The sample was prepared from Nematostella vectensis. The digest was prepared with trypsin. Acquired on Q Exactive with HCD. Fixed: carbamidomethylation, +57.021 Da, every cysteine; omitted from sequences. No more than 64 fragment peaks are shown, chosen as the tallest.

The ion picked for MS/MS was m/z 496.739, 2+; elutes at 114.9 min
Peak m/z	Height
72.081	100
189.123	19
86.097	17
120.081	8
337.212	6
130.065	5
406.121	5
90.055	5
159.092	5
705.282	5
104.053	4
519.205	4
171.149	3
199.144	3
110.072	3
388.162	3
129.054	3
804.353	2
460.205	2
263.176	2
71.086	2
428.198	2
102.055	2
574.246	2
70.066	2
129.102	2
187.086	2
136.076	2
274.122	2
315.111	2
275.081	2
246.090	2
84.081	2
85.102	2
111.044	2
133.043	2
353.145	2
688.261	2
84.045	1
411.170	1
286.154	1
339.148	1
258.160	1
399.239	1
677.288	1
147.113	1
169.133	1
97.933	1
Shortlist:
  MNCLWVVA, probability 99%
Mods: only the fixed ones
Formula: C44H69N11O11S2
Calculated monoisotopic mass: 991.4619 Da
Share of listed intensity explained: 76%
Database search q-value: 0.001
Protein: SCP domain-containing protein (NEMVEDRAFT_v1g220123, A7SZU6)
Peptide ends: one end was not made by the enzyme
Ion assignments: imm V at 72.081 | y2 at 189.123 | imm L/I at 86.097 | b3 at 406.121 | y1 at 90.055 | imm W at 159.092 | b5 at 705.282 | imm M at 104.053 | b4 at 519.205 | int. VV-CO at 171.149 | int. VV at 199.144 | int. NCL at 388.162 | b6 at 804.353 | int. NCLW at 574.246 | int. CL at 274.122 | int. NC at 275.081 | b2 at 246.090 | imm C(cam) at 133.043 | b5-NH3 at 688.261 | int. WV at 286.154 | int. WV-CO at 258.160 | int. LWV at 399.239 | a5 at 677.288